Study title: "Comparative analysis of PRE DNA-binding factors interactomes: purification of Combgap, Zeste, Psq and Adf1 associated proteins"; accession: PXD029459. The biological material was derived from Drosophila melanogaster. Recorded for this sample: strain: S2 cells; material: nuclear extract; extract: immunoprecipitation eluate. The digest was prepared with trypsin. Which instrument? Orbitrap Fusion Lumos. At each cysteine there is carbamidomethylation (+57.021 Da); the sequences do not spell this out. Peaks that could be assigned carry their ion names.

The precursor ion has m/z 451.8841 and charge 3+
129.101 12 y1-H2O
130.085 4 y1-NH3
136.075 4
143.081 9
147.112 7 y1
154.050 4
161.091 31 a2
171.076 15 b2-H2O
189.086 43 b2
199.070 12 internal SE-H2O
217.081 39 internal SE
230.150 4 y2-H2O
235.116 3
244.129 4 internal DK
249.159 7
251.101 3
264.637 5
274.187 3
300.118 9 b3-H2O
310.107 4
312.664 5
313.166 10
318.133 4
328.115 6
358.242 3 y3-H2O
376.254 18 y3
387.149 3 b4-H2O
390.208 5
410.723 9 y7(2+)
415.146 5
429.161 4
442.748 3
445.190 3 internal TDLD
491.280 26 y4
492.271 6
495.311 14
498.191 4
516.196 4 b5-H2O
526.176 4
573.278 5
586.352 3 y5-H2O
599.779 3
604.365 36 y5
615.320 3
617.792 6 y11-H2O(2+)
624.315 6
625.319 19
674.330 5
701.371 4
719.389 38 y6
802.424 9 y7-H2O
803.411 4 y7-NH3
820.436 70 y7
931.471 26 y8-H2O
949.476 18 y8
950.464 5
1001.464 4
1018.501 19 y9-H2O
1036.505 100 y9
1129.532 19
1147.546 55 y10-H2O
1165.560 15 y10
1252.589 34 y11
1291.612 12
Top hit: TSESETDLDKTK, probability 99%
Modified residues: none | Theoretical neutral mass: 1352.6307 Da | Explained intensity: 78% | Bond coverage: 10 of 11 | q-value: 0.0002 | From protein: LP18708p (nocte, Q9W2U7) | Position in protein: 1240-1251 | Organism: Drosophila melanogaster | Measured neutral mass: 1352.630 Da | Stretches of unproven order: K10-T11